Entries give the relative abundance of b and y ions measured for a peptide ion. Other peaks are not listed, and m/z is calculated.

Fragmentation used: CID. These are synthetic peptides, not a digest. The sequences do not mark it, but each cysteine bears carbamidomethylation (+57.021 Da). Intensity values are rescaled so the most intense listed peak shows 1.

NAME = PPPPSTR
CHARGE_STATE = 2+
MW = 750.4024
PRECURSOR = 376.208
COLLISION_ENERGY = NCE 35
│ m/z │ Intensität │ Zuordnung │
│ 175.12 │ 0.58 │ y1 │
│ 195.11 │ 0.22 │ b2 │
│ 276.17 │ 0.13 │ y2 │
│ 279.16 │ 0.03 │ y5^2 │
│ 292.17 │ 0.05 │ b3 │
│ 327.68 │ 0.39 │ y6^2 │
│ 363.20 │ 0.06 │ y3 │
│ 389.22 │ 0.15 │ b4 │
│ 460.25 │ 0.01 │ y4 │
│ 476.25 │ 0.06 │ b5 │
│ 557.30 │ 0.89 │ y5 │
│ 577.30 │ 0.19 │ b6 │
│ 654.36 │ 1.00 │ y6 │
END

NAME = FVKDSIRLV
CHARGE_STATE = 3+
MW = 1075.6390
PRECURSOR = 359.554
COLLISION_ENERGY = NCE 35
│ m/z │ Intensität │ Zuordnung │
│ 118.09 │ 0.04 │ y1 │
│ 188.12 │ 0.01 │ b3^2 │
│ 194.14 │ 0.01 │ y3^2 │
│ 231.17 │ 0.05 │ y2 │
│ 245.64 │ 0.10 │ b4^2 │
│ 247.14 │ 0.14 │ b2 │
│ 250.68 │ 0.03 │ y4^2 │
│ 289.15 │ 0.07 │ b5^2 │
│ 294.20 │ 0.04 │ y5^2 │
│ 345.69 │ 0.05 │ b6^2 │
│ 351.71 │ 0.01 │ y6^2 │
│ 375.24 │ 0.01 │ b3 │
│ 387.27 │ 0.82 │ y3 │
│ 415.76 │ 1.00 │ y7^2 │
│ 423.75 │ 0.14 │ b7^2 │
│ 465.29 │ 0.94 │ y8^2 │
│ 480.29 │ 0.29 │ b8^2 │
│ 490.27 │ 0.05 │ b4 │
│ 500.36 │ 0.11 │ y4 │
│ 577.30 │ 0.09 │ b5 │
│ 587.39 │ 0.05 │ y5 │
│ 690.38 │ 0.01 │ b6 │
│ 702.41 │ 0.06 │ y6 │
│ 830.51 │ 0.01 │ y7 │
│ 846.48 │ 0.01 │ b7 │
END

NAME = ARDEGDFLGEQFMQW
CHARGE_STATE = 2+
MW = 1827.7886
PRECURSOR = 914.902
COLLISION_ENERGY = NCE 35
│ m/z │ Intensität │ Zuordnung │
│ 333.16 │ 0.09 │ y2 │
│ 343.17 │ 0.03 │ b3 │
│ 396.17 │ 0.01 │ b7^2 │
│ 464.20 │ 0.07 │ y3 │
│ 472.22 │ 0.05 │ b4 │
│ 481.22 │ 0.01 │ b9^2 │
│ 529.24 │ 0.02 │ b5 │
│ 609.77 │ 0.03 │ b11^2 │
│ 611.26 │ 0.09 │ y4 │
│ 644.26 │ 0.21 │ b6 │
│ 683.31 │ 0.16 │ b12^2 │
│ 739.32 │ 0.30 │ y5 │
│ 748.83 │ 0.18 │ b13^2 │
│ 791.33 │ 0.40 │ b7 │
│ 812.86 │ 1.00 │ b14^2 │
│ 868.37 │ 0.08 │ y6 │
│ 879.38 │ 0.04 │ y14^2 │
│ 904.42 │ 0.42 │ b8 │
│ 925.39 │ 0.05 │ y7 │
│ 961.44 │ 0.13 │ b9 │
│ 1038.47 │ 0.16 │ y8 │
│ 1090.48 │ 0.43 │ b10 │
│ 1185.54 │ 0.12 │ y9 │
│ 1218.54 │ 0.39 │ b11 │
│ 1300.57 │ 0.01 │ y10 │
│ 1357.59 │ 0.04 │ y11 │
│ 1365.61 │ 0.33 │ b12 │
│ 1486.63 │ 0.07 │ y12 │
│ 1496.65 │ 0.45 │ b13 │
│ 1601.66 │ 0.03 │ y13 │
│ 1624.71 │ 0.04 │ b14 │
END

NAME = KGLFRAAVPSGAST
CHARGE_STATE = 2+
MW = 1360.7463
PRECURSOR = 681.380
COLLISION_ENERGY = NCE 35
│ m/z │ Intensität │ Zuordnung │
│ 207.10 │ 0.01 │ y2 │
│ 278.13 │ 0.01 │ y3 │
│ 299.21 │ 0.01 │ b3 │
│ 335.16 │ 0.01 │ y4 │
│ 422.19 │ 0.01 │ y5 │
│ 422.26 │ 0.01 │ b8^2 │
│ 446.28 │ 0.01 │ b4 │
│ 458.75 │ 0.01 │ y10^2 │
│ 470.79 │ 0.01 │ b9^2 │
│ 514.31 │ 0.04 │ b10^2 │
│ 519.24 │ 0.65 │ y6 │
│ 542.82 │ 0.04 │ b11^2 │
│ 578.34 │ 0.35 │ b12^2 │
│ 602.38 │ 0.02 │ b5 │
│ 617.33 │ 0.01 │ y13^2 │
│ 618.31 │ 0.07 │ y7 │
│ 621.85 │ 0.43 │ b13^2 │
│ 673.41 │ 0.02 │ b6 │
│ 689.35 │ 0.01 │ y8 │
│ 744.45 │ 0.09 │ b7 │
│ 760.38 │ 0.01 │ y9 │
│ 843.52 │ 1.00 │ b8 │
│ 916.48 │ 0.02 │ y10 │
│ 940.57 │ 0.01 │ b9 │
│ 1027.60 │ 0.02 │ b10 │
│ 1063.55 │ 0.02 │ y11 │
│ 1084.63 │ 0.01 │ b11 │
│ 1155.66 │ 0.05 │ b12 │
│ 1176.64 │ 0.01 │ y12 │
│ 1233.66 │ 0.08 │ y13 │
│ 1242.70 │ 0.01 │ b13 │
END

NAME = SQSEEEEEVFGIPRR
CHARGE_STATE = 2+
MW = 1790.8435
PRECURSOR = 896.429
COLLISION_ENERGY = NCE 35
│ m/z │ Intensität │ Zuordnung │
│ 303.13 │ 0.08 │ b3 │
│ 331.22 │ 0.01 │ y2 │
│ 422.76 │ 0.24 │ y7^2 │
│ 428.27 │ 0.54 │ y3 │
│ 432.17 │ 0.04 │ b4 │
│ 487.28 │ 0.27 │ y8^2 │
│ 541.36 │ 0.11 │ y4 │
│ 551.80 │ 0.42 │ y9^2 │
│ 561.22 │ 0.04 │ b5 │
│ 598.38 │ 0.34 │ y5 │
│ 616.33 │ 1.00 │ y10^2 │
│ 680.85 │ 0.86 │ y11^2 │
│ 690.26 │ 0.14 │ b6 │
│ 745.37 │ 0.69 │ y12^2 │
│ 745.45 │ 0.69 │ y6 │
│ 788.88 │ 0.78 │ y13^2 │
│ 819.30 │ 0.17 │ b7 │
│ 844.52 │ 0.92 │ y7 │
│ 852.91 │ 0.07 │ y14^2 │
│ 948.34 │ 0.16 │ b8 │
│ 973.56 │ 0.48 │ y8 │
│ 1047.41 │ 0.12 │ b9 │
│ 1102.60 │ 0.36 │ y9 │
│ 1194.48 │ 0.06 │ b10 │
│ 1231.64 │ 0.11 │ y10 │
│ 1251.50 │ 0.19 │ b11 │
│ 1360.69 │ 0.04 │ y11 │
│ 1364.59 │ 0.15 │ b12 │
│ 1489.73 │ 0.01 │ y12 │
│ 1576.76 │ 0.08 │ y13 │
│ 1617.74 │ 0.45 │ b14 │
END

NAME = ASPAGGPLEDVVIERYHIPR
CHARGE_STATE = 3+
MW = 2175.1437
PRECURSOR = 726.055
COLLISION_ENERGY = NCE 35
│ m/z │ Intensität │ Zuordnung │
│ 256.13 │ 0.01 │ b3 │
│ 272.17 │ 0.03 │ y2 │
│ 327.17 │ 0.09 │ b4 │
│ 343.19 │ 0.01 │ y5^2 │
│ 384.19 │ 0.06 │ b5 │
│ 385.26 │ 0.02 │ y3 │
│ 421.24 │ 0.03 │ y6^2 │
│ 441.21 │ 0.04 │ b6 │
│ 522.31 │ 0.02 │ y4 │
│ 538.26 │ 0.02 │ b7 │
│ 542.31 │ 0.02 │ y8^2 │
│ 641.37 │ 0.09 │ y10^2 │
│ 651.35 │ 0.03 │ b8 │
│ 685.38 │ 0.04 │ y5 │
│ 746.39 │ 0.02 │ b15^2 │
│ 763.41 │ 0.04 │ y12^2 │
│ 780.39 │ 0.02 │ b9 │
│ 827.93 │ 0.01 │ b16^2 │
│ 868.48 │ 0.31 │ y14^2 │
│ 895.42 │ 0.04 │ b10 │
│ 896.45 │ 0.01 │ b17^2 │
│ 896.99 │ 0.47 │ y15^2 │
│ 925.50 │ 1.00 │ y16^2 │
│ 953.00 │ 0.02 │ b18^2 │
│ 970.52 │ 0.01 │ y7 │
│ 994.48 │ 0.01 │ b11 │
│ 1001.52 │ 0.01 │ b19^2 │
│ 1053.06 │ 0.01 │ y19^2 │
│ 1206.64 │ 0.01 │ b13 │
END

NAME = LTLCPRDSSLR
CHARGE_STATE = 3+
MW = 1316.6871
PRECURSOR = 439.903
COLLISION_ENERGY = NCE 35
│ m/z │ Intensität │ Zuordnung │
│ 175.12 │ 0.01 │ y1 │
│ 188.12 │ 0.01 │ y3^2 │
│ 215.14 │ 0.08 │ b2 │
│ 288.20 │ 0.01 │ y2 │
│ 289.15 │ 0.01 │ y5^2 │
│ 328.22 │ 0.01 │ b3 │
│ 367.20 │ 0.01 │ y6^2 │
│ 371.21 │ 0.01 │ b6^2 │
│ 375.24 │ 0.01 │ y3 │
│ 415.73 │ 0.07 │ y7^2 │
│ 462.27 │ 0.01 │ y4 │
│ 472.24 │ 0.01 │ b8^2 │
│ 488.25 │ 0.01 │ b4 │
│ 495.74 │ 0.11 │ y8^2 │
│ 552.28 │ 1.00 │ y9^2 │
│ 572.29 │ 0.01 │ b10^2 │
│ 577.29 │ 0.01 │ y5 │
│ 585.31 │ 0.01 │ b5 │
│ 602.81 │ 0.14 │ y10^2 │
│ 733.40 │ 0.01 │ y6 │
│ 741.41 │ 0.01 │ b6 │
│ 856.43 │ 0.01 │ b7 │
│ 943.47 │ 0.01 │ b8 │
│ 1030.50 │ 0.01 │ b9 │
END

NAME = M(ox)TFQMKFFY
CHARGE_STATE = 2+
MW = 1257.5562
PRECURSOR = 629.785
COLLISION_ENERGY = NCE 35
│ m/z │ Intensität │ Zuordnung │
│ 182.08 │ 0.13 │ y1 │
│ 249.09 │ 0.16 │ b2 │
│ 329.15 │ 0.42 │ y2 │
│ 368.18 │ 0.02 │ y5^2 │
│ 392.18 │ 0.01 │ b6^2 │
│ 396.16 │ 0.11 │ b3 │
│ 432.21 │ 0.01 │ y6^2 │
│ 465.71 │ 0.13 │ b7^2 │
│ 476.22 │ 0.12 │ y3 │
│ 505.74 │ 0.08 │ y7^2 │
│ 524.22 │ 0.22 │ b4 │
│ 539.25 │ 0.63 │ b8^2 │
│ 556.27 │ 0.01 │ y8^2 │
│ 604.31 │ 0.28 │ y4 │
│ 655.26 │ 0.23 │ b5 │
│ 735.35 │ 0.17 │ y5 │
│ 783.35 │ 0.19 │ b6 │
│ 863.41 │ 0.20 │ y6 │
│ 930.42 │ 0.66 │ b7 │
│ 1010.48 │ 0.22 │ y7 │
│ 1077.49 │ 1.00 │ b8 │
│ 1111.53 │ 0.01 │ y8 │
END

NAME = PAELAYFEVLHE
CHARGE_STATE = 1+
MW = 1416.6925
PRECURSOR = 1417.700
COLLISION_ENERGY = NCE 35
│ m/z │ Intensität │ Zuordnung │
│ 411.22 │ 0.02 │ b4 │
│ 482.26 │ 0.05 │ b5 │
│ 497.27 │ 0.02 │ y4 │
│ 626.31 │ 0.07 │ y5 │
│ 645.32 │ 0.13 │ b6 │
│ 773.38 │ 0.09 │ y6 │
│ 792.39 │ 0.09 │ b7 │
│ 921.44 │ 0.38 │ b8 │
│ 936.45 │ 0.11 │ y7 │
│ 1007.48 │ 0.05 │ y8 │
│ 1020.50 │ 0.62 │ b9 │
│ 1120.57 │ 0.12 │ y9 │
│ 1133.59 │ 0.32 │ b10 │
│ 1249.61 │ 0.04 │ y10 │
│ 1270.65 │ 1.00 │ b11 │
│ 1320.65 │ 0.02 │ y11 │
END

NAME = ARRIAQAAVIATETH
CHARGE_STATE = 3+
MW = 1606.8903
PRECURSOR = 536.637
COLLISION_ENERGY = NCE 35
│ m/z │ Intensität │ Zuordnung │
│ 156.08 │ 0.08 │ y1 │
│ 192.63 │ 0.01 │ b3^2 │
│ 228.15 │ 0.01 │ b2 │
│ 244.11 │ 0.01 │ y4^2 │
│ 249.17 │ 0.01 │ b4^2 │
│ 257.12 │ 0.15 │ y2 │
│ 279.63 │ 0.01 │ y5^2 │
│ 284.69 │ 0.01 │ b5^2 │
│ 336.17 │ 0.01 │ y6^2 │
│ 348.72 │ 0.01 │ b6^2 │
│ 384.24 │ 0.02 │ b7^2 │
│ 384.25 │ 0.02 │ b3 │
│ 386.17 │ 0.01 │ y3 │
│ 419.75 │ 0.03 │ b8^2 │
│ 469.29 │ 0.09 │ b9^2 │
│ 487.21 │ 0.03 │ y4 │
│ 497.33 │ 0.01 │ b4 │
│ 525.83 │ 0.10 │ b10^2 │
│ 556.29 │ 0.01 │ y11^2 │
│ 558.25 │ 0.03 │ y5 │
│ 561.35 │ 0.13 │ b11^2 │
│ 568.37 │ 0.01 │ b5 │
│ 611.87 │ 0.08 │ b12^2 │
│ 612.83 │ 0.07 │ y12^2 │
│ 671.34 │ 0.04 │ y6 │
│ 676.39 │ 0.77 │ b13^2 │
│ 690.88 │ 0.03 │ y13^2 │
│ 696.43 │ 0.03 │ b6 │
│ 726.92 │ 1.00 │ b14^2 │
│ 767.46 │ 0.01 │ b7 │
│ 770.40 │ 0.01 │ y7 │
│ 838.50 │ 0.01 │ b8 │
│ 841.44 │ 0.01 │ y8 │
│ 912.48 │ 0.01 │ y9 │
│ 937.57 │ 0.01 │ b9 │
│ 1040.54 │ 0.01 │ y10 │
│ 1050.65 │ 0.01 │ b10 │
│ 1111.57 │ 0.01 │ y11 │
│ 1121.69 │ 0.01 │ b11 │
│ 1222.74 │ 0.01 │ b12 │
│ 1224.66 │ 0.01 │ y12 │
END

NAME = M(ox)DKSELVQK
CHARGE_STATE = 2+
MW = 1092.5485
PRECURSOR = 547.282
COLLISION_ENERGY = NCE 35
│ m/z │ Intensität │ Zuordnung │
│ 244.17 │ 0.07 │ y4^2 │
│ 263.07 │ 0.16 │ b2 │
│ 275.17 │ 0.34 │ y2 │
│ 304.12 │ 0.06 │ b5^2 │
│ 360.67 │ 0.10 │ b6^2 │
│ 374.24 │ 0.28 │ y3 │
│ 391.16 │ 0.11 │ b3 │
│ 410.20 │ 0.19 │ b7^2 │
│ 416.25 │ 0.42 │ y7^2 │
│ 474.23 │ 0.37 │ b8^2 │
│ 478.20 │ 0.11 │ b4 │
│ 487.32 │ 0.49 │ y4 │
│ 607.24 │ 0.32 │ b5 │
│ 616.37 │ 0.23 │ y5 │
│ 703.40 │ 1.00 │ y6 │
│ 720.32 │ 0.44 │ b6 │
│ 819.39 │ 0.77 │ b7 │
│ 831.49 │ 0.33 │ y7 │
│ 946.52 │ 0.27 │ y8 │
│ 947.45 │ 0.67 │ b8 │
END

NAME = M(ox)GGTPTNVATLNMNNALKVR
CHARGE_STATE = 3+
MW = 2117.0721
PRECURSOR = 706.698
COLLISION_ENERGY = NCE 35
│ m/z │ Intensität │ Zuordnung │
│ 205.06 │ 0.01 │ b2 │
│ 258.19 │ 0.01 │ y4^2 │
│ 262.09 │ 0.01 │ b3 │
│ 274.19 │ 0.01 │ y2 │
│ 363.13 │ 0.06 │ b4 │
│ 402.28 │ 0.01 │ y3 │
│ 460.19 │ 0.01 │ b5 │
│ 473.27 │ 0.01 │ y8^2 │
│ 515.37 │ 0.01 │ y4 │
│ 530.29 │ 0.02 │ y9^2 │
│ 561.23 │ 0.01 │ b6 │
│ 586.40 │ 0.05 │ y5 │
│ 586.83 │ 0.03 │ y10^2 │
│ 637.36 │ 0.03 │ y11^2 │
│ 672.87 │ 0.09 │ y12^2 │
│ 675.28 │ 0.01 │ b7 │
│ 700.45 │ 0.06 │ y6 │
│ 722.41 │ 0.01 │ y13^2 │
│ 774.35 │ 0.01 │ b8 │
│ 779.43 │ 0.03 │ y14^2 │
│ 814.49 │ 0.01 │ y7 │
│ 829.95 │ 0.04 │ y15^2 │
│ 845.38 │ 0.01 │ b9 │
│ 878.48 │ 1.00 │ y16^2 │
│ 922.95 │ 0.01 │ b18^2 │
│ 929.00 │ 0.16 │ y17^2 │
│ 945.53 │ 0.02 │ y8 │
│ 946.43 │ 0.02 │ b10 │
│ 957.51 │ 0.13 │ y18^2 │
│ 972.49 │ 0.01 │ b19^2 │
│ 1059.51 │ 0.01 │ b11 │
│ 1059.57 │ 0.01 │ y9 │
│ 1172.66 │ 0.01 │ y10 │
│ 1173.56 │ 0.01 │ b12 │
│ 1273.70 │ 0.01 │ y11 │
│ 1304.60 │ 0.01 │ b13 │
│ 1344.74 │ 0.01 │ y12 │
│ 1658.90 │ 0.01 │ y15 │
END

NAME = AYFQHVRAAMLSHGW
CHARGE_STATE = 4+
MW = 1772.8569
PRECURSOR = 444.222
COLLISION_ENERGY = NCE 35
│ m/z │ Intensität │ Zuordnung │
│ 200.09 │ 0.01 │ y3^2 │
│ 205.10 │ 0.02 │ y1 │
│ 235.11 │ 0.09 │ b2 │
│ 262.12 │ 0.03 │ y2 │
│ 300.15 │ 0.01 │ y5^2 │
│ 324.15 │ 0.01 │ b5^2 │
│ 325.17 │ 0.01 │ b8^3 │
│ 343.51 │ 0.01 │ y9^3 │
│ 348.85 │ 0.01 │ b9^3 │
│ 365.67 │ 0.01 │ y6^2 │
│ 376.53 │ 0.01 │ y10^3 │
│ 382.18 │ 0.01 │ b3 │
│ 392.53 │ 0.02 │ b10^3 │
│ 399.18 │ 0.01 │ y3 │
│ 401.19 │ 0.01 │ y7^2 │
│ 422.22 │ 0.03 │ y11^3 │
│ 430.23 │ 0.02 │ b11^3 │
│ 451.74 │ 0.01 │ b7^2 │
│ 459.24 │ 0.03 │ b12^3 │
│ 464.90 │ 0.03 │ y12^3 │
│ 486.21 │ 0.08 │ y4 │
│ 487.25 │ 0.03 │ b8^2 │
│ 510.23 │ 0.02 │ b4 │
│ 513.93 │ 0.05 │ y13^3 │
│ 522.77 │ 0.16 │ b9^2 │
│ 564.29 │ 0.04 │ y10^2 │
│ 568.28 │ 1.00 │ y14^3 │
│ 588.29 │ 0.09 │ b10^2 │
│ 599.29 │ 0.05 │ y5 │
│ 632.82 │ 0.07 │ y11^2 │
│ 644.83 │ 0.01 │ b11^2 │
│ 647.29 │ 0.01 │ b5 │
│ 688.35 │ 0.02 │ b12^2 │
│ 696.85 │ 0.01 │ y12^2 │
│ 730.33 │ 0.01 │ y6 │
│ 746.36 │ 0.01 │ b6 │
│ 756.88 │ 0.01 │ b13^2 │
│ 770.39 │ 0.01 │ y13^2 │
│ 801.37 │ 0.01 │ y7 │
│ 872.41 │ 0.01 │ y8 │
│ 1028.51 │ 0.01 │ y9 │
│ 1044.54 │ 0.01 │ b9 │
END

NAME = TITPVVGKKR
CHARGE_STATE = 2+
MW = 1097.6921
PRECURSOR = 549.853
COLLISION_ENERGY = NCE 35
│ m/z │ Intensität │ Zuordnung │
│ 175.12 │ 0.05 │ y1 │
│ 215.14 │ 0.11 │ b2 │
│ 294.20 │ 0.01 │ y5^2 │
│ 303.21 │ 0.02 │ y2 │
│ 316.19 │ 0.11 │ b3 │
│ 343.74 │ 0.02 │ y6^2 │
│ 392.26 │ 0.58 │ y7^2 │
│ 413.24 │ 0.01 │ b4 │
│ 431.31 │ 0.01 │ y3 │
│ 442.79 │ 1.00 │ y8^2 │
│ 462.80 │ 0.01 │ b9^2 │
│ 488.33 │ 0.12 │ y4 │
│ 499.33 │ 0.02 │ y9^2 │
│ 512.31 │ 0.02 │ b5 │
│ 587.40 │ 0.10 │ y5 │
│ 611.38 │ 0.01 │ b6 │
│ 668.40 │ 0.01 │ b7 │
│ 686.47 │ 0.04 │ y6 │
│ 783.52 │ 0.45 │ y7 │
│ 796.49 │ 0.01 │ b8 │
│ 884.57 │ 0.22 │ y8 │
│ 924.59 │ 0.06 │ b9 │
END